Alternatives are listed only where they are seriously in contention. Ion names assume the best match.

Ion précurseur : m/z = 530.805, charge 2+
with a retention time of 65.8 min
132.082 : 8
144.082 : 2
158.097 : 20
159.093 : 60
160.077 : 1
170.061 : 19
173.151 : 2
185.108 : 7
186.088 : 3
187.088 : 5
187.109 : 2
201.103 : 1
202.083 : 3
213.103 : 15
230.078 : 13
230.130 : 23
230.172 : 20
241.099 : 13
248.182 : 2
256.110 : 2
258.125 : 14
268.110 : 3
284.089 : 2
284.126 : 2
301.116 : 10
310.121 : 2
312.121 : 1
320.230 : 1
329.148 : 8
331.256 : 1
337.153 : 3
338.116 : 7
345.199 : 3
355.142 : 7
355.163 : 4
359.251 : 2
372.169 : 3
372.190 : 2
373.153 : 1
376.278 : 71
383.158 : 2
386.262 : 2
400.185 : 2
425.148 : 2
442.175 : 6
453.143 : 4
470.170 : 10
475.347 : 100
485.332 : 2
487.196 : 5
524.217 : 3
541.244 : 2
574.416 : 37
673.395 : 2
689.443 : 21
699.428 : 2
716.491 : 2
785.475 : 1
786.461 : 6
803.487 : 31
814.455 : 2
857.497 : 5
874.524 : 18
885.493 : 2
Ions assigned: y_1 376.278, y_2 475.347, y_3 574.416, y_4 689.443, y_5 803.487, y_6 874.524, b_2 258.125, b_3 372.169, b_4 487.196, y_1-NH3 359.251, y_5-H2O 785.475, y_5-NH3 786.461, y_6-NH3 857.497, b_3-NH3 355.142, b_4-NH3 470.170, a_2 230.130, AN internal 186.088, ND-CO internal 202.083, ND internal 230.078, AND internal 301.116, NDV internal 329.148, ANDV internal 400.185, imm W 159.093, tag ion 230.172
Proposed peptide: WANDVVK[TMT6plex] (firm)
Modifications: a TMT 6/10/11-plex tag on K7
Molecular formula: C46[13C]4H78N11[15N]O13
Calculated mass: 1059.5916 Da
Bond coverage: 6 of 6
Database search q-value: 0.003
From protein: Citryl-CoA lyase (Dhaf_3086, B8G048)
Stretches of unproven order: none

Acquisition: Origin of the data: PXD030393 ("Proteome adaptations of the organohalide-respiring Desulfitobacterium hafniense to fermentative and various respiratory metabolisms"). Sample organism: Desulfitobacterium hafniense DCB-2. Sample details: strain: DCB-2; material: cells; extract: OFF-Gel peptide fraction; fraction: 04. The proteins had been digested by trypsin. Instrument: Orbitrap Fusion Lumos (fragmentation by HCD).